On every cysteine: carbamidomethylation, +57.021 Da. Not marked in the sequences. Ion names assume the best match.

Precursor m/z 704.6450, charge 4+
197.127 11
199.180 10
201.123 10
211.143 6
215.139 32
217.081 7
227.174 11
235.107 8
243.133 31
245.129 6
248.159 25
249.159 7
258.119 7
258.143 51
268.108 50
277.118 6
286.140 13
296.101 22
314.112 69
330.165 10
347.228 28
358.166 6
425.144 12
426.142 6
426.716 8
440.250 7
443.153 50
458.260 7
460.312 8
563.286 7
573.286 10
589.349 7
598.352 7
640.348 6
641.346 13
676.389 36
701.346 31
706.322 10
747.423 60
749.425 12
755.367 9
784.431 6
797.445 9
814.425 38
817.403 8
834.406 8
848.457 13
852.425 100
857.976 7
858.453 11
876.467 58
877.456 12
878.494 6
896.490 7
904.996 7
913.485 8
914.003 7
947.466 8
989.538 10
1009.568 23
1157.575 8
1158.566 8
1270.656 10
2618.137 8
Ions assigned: 248.159: y2 +TK | 347.228: y3 +V | 460.312: y4 +L | 589.349: y5 +E | 676.389: y6 +S | 747.423: y7 +A | 876.467: y8 +E | 989.538: y9 +L | 217.081: b2 +SE | 458.260: b4 +KI | 573.286: b5 +D | 701.346: b6 +Q | 814.425: b7 +I | 913.485: b8 +V | 1157.575: b10 +ED | 1270.656: b11 +L | 914.003: b16(2+) | 858.453: y8-H2O | 878.494: y16-H2O(2+) | 440.250: b4-H2O | 848.457: b15-H2O(2+) | 904.996: b16-H2O(2+) | 330.165: internal-SEL
Peptide candidates:
  SEKIDQIVEDLKTLTLLEASELVTK (prob. 99%)
Modifications: none
Elemental formula: C124H215N29O44
Calculated monoisotopic mass: 2814.5478 Da
Precursor error: +1.1 ppm
Matched intensity: 37%
Bonds covered: 16 of 24
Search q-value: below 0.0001
From protein: Large ribosomal subunit protein bL12c (rpl12, A0T0C0)
Order taken from the database: S1-E2, K3-I4, E9-D10, K12-L16, T24-K25

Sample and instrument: Taxonomy: Phaeodactylum tricornutum. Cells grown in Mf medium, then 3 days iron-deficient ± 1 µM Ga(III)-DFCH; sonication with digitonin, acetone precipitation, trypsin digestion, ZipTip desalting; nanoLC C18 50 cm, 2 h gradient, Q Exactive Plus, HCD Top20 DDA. Conditions of this sample: material: cells. Peptides were generated by digestion with trypsin. Spectrometer: Q Exactive Plus.